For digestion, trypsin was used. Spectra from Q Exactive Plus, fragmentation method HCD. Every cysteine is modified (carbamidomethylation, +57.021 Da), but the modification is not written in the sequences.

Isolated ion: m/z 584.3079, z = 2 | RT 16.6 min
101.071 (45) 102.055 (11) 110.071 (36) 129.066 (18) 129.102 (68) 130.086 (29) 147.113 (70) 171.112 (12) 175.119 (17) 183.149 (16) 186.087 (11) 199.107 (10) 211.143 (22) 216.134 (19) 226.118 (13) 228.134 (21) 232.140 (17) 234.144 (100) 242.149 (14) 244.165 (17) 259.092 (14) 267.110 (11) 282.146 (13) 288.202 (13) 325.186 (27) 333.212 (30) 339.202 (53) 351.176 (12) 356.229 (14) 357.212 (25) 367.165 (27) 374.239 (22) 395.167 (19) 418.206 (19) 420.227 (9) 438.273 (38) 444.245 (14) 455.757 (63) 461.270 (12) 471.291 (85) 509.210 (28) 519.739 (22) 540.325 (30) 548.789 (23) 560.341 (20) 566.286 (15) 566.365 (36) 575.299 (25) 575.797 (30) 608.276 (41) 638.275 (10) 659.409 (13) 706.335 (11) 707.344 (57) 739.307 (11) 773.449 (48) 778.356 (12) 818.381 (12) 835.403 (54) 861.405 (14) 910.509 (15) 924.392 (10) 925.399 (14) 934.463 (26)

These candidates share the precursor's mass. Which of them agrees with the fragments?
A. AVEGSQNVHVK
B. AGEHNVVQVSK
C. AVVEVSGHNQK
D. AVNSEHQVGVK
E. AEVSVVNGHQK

Result: B, AGEHNVVQVSK. How many b and y ions does each candidate match? 3 for A, 18 for B, 3 for C, 3 for D and 2 for E.

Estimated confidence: confident, 99%
Explained peaks: 101.071 [a2], 102.055 [imm. E], 110.071 [imm. H], 129.066 [b2], 129.102 [y1-H2O], 130.086 [y1-NH3], 147.113 [y1], 216.134 [y2-H2O], 228.134 [internal-VQ], 234.144 [y2], 267.110 [internal-EH], 333.212 [y3], 351.176 [internal-HNV], 395.167 [b4], 418.206 [b8^2], 444.245 [y4-NH3], 455.757 [y8^2], 461.270 [y4], 509.210 [b5], 548.789 [y10^2], 560.341 [y5], 575.299 [parent-H2O^2], 575.797 [parent-NH3^2], 608.276 [b6], 659.409 [y6], 707.344 [b7], 773.449 [y7], 818.381 [b8-NH3], 835.403 [b8], 910.509 [y8], 934.463 [b9]